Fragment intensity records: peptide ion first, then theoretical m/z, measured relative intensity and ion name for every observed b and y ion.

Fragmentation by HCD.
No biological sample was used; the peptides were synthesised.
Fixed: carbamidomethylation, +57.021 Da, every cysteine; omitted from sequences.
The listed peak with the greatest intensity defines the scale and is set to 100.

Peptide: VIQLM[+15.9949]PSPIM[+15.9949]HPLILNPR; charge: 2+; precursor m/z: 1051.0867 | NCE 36
175.119, 38 (y1)
213.160, 27 (b2)
272.172, 24 (y2)
341.218, 100 (b3)
454.302, 22 (b4)
499.299, 23 (y4)
658.879, 20 (y11²⁺)
822.520, 80 (y7)
959.578, 27 (y8)
1316.751, 22 (y11)
1500.836, 17 (y13)

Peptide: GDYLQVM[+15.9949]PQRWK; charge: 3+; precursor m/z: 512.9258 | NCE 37
147.113, 11 (y1)
173.056, 12 (b2)
333.192, 5 (y2)
336.119, 13 (b3)
357.706, 18 (y5²⁺)
431.224, 10 (y6²⁺)
480.758, 7 (y7²⁺)
489.293, 8 (y3)
544.787, 8 (y8²⁺)
601.329, 10 (y9²⁺)
617.352, 7 (y4)
676.330, 1 (b6)
682.861, 1 (y10²⁺)
714.405, 100 (y5)
740.374, 1 (y11²⁺)
861.440, 22 (y6)
960.508, 11 (y7)
1088.567, 3 (y8)

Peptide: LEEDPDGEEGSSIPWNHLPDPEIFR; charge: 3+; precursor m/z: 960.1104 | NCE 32
175.119, 6 (y1)
243.134, 35 (b2)
322.187, 2 (y2)
372.177, 5 (b3)
435.271, 5 (y3)
487.203, 7 (b4)
493.769, 1 (y8²⁺)
562.298, 1 (y9²⁺)
619.320, 2 (y10²⁺)
661.367, 100 (y5)
699.283, 1 (b6)
712.359, 1 (y11²⁺)
756.305, 1 (b7)
760.886, 23 (y12²⁺)
776.394, 1 (y6)
817.428, 3 (y13²⁺)
860.944, 1 (y14²⁺)
873.446, 46 (y7)
885.347, 3 (b8)
904.460, 2 (y15²⁺)
932.971, 6 (y16²⁺)
986.531, 11 (y8)
997.492, 4 (y17²⁺)
1014.390, 1 (b9)
1062.013, 1 (y18²⁺)
1090.524, 5 (y19²⁺)
1123.589, 8 (y9)
1148.037, 3 (y20²⁺)
1196.564, 9 (y21²⁺)
1237.632, 4 (y10)
1254.077, 1 (y22²⁺)
1318.599, 1 (y23²⁺)
1358.559, 1 (b13)
1423.712, 2 (y11)
1520.765, 20 (y12)

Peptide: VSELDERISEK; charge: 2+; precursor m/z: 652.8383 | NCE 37
147.113, 36 (y1)
187.108, 33 (b2)
276.155, 10 (y2)
316.150, 11 (b3)
363.187, 20 (y3)
381.211, 11 (y6²⁺)
415.206, 1 (b7²⁺)
429.234, 1 (b4)
438.725, 3 (y7²⁺)
476.271, 7 (y4)
495.267, 19 (y8²⁺)
515.264, 1 (b9²⁺)
544.261, 2 (b5)
559.788, 18 (y9²⁺)
603.304, 51 (y10²⁺)
632.373, 20 (y5)
761.415, 100 (y6)
829.405, 15 (b7)
876.442, 74 (y7)
942.489, 3 (b8)
989.526, 60 (y8)
1029.521, 5 (b9)
1118.569, 37 (y9)
1158.564, 10 (b10)
1205.601, 63 (y10)

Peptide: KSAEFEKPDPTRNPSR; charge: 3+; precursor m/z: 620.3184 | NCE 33
175.119, 10 (y1)
216.134, 2 (b2)
287.171, 1 (b3)
359.204, 2 (y3)
414.228, 100 (y7²⁺)
473.247, 1 (y4)
520.268, 9 (y9²⁺)
563.282, 1 (b5)
584.315, 16 (y10²⁺)
648.836, 8 (y11²⁺)
692.325, 3 (b6)
722.371, 18 (y12²⁺)
786.892, 9 (y13²⁺)
820.420, 3 (b7)
822.410, 23 (y14²⁺)
827.448, 10 (y7)
865.926, 43 (y15²⁺)
1032.500, 10 (b9)

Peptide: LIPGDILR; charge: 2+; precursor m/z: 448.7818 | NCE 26
175.119, 2 (y1)
227.175, 9 (b2)
288.203, 1 (y2)
335.698, 100 (y6²⁺)
392.240, 1 (y7²⁺)
401.287, 3 (y3)
496.277, 1 (b5)
516.314, 3 (y4)
573.336, 12 (y5)
670.388, 59 (y6)

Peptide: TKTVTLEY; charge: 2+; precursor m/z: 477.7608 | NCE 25
182.081, 100 (y1)
230.150, 12 (b2)
311.124, 12 (y2)
322.703, 2 (b6²⁺)
331.198, 3 (b3)
387.224, 5 (b7²⁺)
424.208, 3 (y3)
430.266, 11 (b4)
525.255, 4 (y4)
531.314, 12 (b5)
624.324, 2 (y5)
644.398, 27 (b6)
725.372, 1 (y6)
773.440, 46 (b7)
853.467, 2 (y7)

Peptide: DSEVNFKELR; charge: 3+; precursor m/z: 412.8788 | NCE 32
175.119, 38 (y1)
203.066, 23 (b2)
273.174, 13 (y4²⁺)
288.203, 90 (y2)
332.109, 2 (b3)
346.708, 31 (y5²⁺)
403.730, 79 (y6²⁺)
417.246, 100 (y3)
453.264, 74 (y7²⁺)
517.785, 17 (y8²⁺)
545.341, 99 (y4)
561.301, 15 (y9²⁺)
692.409, 95 (y5)
806.452, 94 (y6)
905.520, 14 (y7)

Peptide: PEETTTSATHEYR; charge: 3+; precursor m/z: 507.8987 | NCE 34
175.119, 14 (y1)
227.103, 100 (b2)
302.646, 66 (y4²⁺)
338.182, 75 (y2)
353.169, 34 (y5²⁺)
356.145, 45 (b3)
388.688, 16 (y6²⁺)
432.204, 28 (y7²⁺)
457.193, 15 (b4)
467.225, 61 (y3)
482.728, 40 (y8²⁺)
528.236, 4 (b10²⁺)
533.252, 41 (y9²⁺)
558.241, 7 (b5)
583.775, 45 (y10²⁺)
592.757, 4 (b11²⁺)
604.284, 76 (y4)
648.297, 43 (y11²⁺)
659.288, 3 (b6)
674.289, 2 (b12²⁺)
705.331, 62 (y5)
712.818, 30 (y12²⁺)
746.320, 2 (b7)
776.369, 39 (y6)
817.357, 2 (b8)
863.401, 62 (y7)
964.448, 40 (y8)
1065.496, 23 (y9)
1166.544, 12 (y10)